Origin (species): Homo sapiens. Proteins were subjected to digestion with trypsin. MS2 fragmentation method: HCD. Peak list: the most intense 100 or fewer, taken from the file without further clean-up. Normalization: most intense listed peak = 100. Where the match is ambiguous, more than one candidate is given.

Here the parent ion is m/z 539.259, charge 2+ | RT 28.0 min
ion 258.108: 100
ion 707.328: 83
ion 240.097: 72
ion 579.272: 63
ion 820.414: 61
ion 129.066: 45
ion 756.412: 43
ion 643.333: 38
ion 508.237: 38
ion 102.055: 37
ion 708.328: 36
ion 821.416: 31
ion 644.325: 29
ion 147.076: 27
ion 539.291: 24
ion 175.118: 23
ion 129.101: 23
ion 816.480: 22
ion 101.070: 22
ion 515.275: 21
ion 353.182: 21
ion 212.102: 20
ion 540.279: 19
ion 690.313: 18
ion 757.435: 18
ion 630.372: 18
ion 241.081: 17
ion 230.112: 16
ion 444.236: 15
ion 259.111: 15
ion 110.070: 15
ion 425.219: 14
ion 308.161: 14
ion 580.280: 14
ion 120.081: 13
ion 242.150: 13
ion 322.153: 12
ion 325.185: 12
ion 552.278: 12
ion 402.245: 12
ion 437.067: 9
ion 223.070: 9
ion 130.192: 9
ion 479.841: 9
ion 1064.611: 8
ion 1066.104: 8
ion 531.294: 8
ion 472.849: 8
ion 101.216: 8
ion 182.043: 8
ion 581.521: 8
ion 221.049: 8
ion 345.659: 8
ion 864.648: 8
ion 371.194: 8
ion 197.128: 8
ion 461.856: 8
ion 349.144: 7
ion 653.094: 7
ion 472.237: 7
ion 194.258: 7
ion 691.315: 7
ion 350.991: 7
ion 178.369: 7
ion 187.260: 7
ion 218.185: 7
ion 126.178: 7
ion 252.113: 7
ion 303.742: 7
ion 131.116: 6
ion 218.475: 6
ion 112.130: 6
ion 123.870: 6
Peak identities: y1 at 175.118 | y2 at 322.153 | y3 at 508.237 | y4 at 579.272 | y5 at 707.328 | y6 at 820.414 | b2 at 258.108 | b3 at 371.194 | y3-CH4SO at 444.236 | y4-CH4SO at 515.275 | y5-CH4SO at 643.333 | y5-NH3 at 690.313 | y5-NH3^2+ at 345.659 | y6-CH4SO at 756.412 | b2-H2O at 240.097 | b2-NH3 at 241.081 | b3-H2O at 353.182 | b5-H2O at 552.278 | a1 at 102.055 | a2 at 230.112 | internal QI at 242.150 | imm Q at 101.070 | b2 iso1 at 259.111 | y4 iso1 at 580.280 | y5-NH3 iso1 at 691.315 | y5 iso1 at 708.328 | y6 iso1 at 821.416
Match: EQIQAWM[+15.9949]R [99%]
Protein's organism: Homo sapiens